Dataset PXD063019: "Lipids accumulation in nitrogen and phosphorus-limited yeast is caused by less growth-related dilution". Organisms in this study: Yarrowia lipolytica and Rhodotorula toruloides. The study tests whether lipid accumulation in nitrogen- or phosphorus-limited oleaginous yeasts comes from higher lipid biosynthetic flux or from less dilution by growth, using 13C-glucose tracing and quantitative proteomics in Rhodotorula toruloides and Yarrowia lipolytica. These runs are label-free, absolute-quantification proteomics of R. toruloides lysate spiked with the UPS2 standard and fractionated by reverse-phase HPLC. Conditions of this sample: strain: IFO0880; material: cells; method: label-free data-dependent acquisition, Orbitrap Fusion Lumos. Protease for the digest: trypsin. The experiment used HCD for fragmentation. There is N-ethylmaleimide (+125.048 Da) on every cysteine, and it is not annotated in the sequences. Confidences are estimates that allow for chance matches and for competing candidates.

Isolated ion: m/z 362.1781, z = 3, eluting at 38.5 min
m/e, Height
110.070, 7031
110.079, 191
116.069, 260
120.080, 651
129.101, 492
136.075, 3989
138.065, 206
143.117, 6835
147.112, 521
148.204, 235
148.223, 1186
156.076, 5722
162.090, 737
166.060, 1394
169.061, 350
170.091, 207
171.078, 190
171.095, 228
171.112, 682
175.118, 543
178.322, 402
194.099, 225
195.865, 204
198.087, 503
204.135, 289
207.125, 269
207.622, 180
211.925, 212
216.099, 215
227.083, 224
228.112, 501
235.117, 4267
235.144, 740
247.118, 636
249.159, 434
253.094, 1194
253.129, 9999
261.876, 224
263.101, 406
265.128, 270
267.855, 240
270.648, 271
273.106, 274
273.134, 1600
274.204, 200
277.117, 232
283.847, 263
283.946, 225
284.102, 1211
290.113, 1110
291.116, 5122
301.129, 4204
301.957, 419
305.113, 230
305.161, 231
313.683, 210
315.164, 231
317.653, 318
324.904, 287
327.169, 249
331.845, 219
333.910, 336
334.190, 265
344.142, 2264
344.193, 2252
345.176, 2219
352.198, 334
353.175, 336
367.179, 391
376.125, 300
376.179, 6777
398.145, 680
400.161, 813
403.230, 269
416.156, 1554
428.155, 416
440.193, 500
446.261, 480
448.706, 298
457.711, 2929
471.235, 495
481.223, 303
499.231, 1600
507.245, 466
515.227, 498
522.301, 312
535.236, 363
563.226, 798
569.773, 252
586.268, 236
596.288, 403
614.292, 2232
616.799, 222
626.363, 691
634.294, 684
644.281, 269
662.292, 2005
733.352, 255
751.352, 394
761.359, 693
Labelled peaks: y1 +H = 156.08, y2 +P = 253.13, y3 +V = 352.20, y5 +DF = 614.29, y6 +H = 751.35, y6++ = 376.18, y7++ +Y = 457.71, y8++ +V = 507.25, b2 +AV = 171.11, b4 +YH = 471.24, y1-H2O = 138.07, y2-H2O = 235.12, y5-H2O = 596.29, y7-H2O++ = 448.71, a2 = 143.12, int(HD) = 253.09, int(DF) = 263.10, int(YH-CO) = 273.13, int(YH) = 301.13, int(HDF) = 400.16, int(YHD) = 416.16, int(HDFV) = 499.23, int(VYHD) = 515.23, int(YHDF) = 563.23, imm. H = 110.07, imm. F = 120.08, imm. Y = 136.08
Best candidate: AVYHDFVPH (confidence 0.99)
Chemical formula: C52H69N13O13
Matched intensity: 62%
Bond coverage: 7 of 8
Protein match: BY PROTMAP: gi|472587415|gb|EMS24914.1| zinc-binding oxidoreductase CipB [Rhodosporidium toruloides NP11] gi|647401347|emb|CDR47521.1| RHTO0S14e04742g1_1 [Rhodosporidium toruloides] (FGENESH: predicted gene_2.692, A0A0K3CAJ3)
Location: 298-306
Neutral mass: 1083.512 Da
Termini: one end was not made by the enzyme
Order not shown by the fragments: D5-F6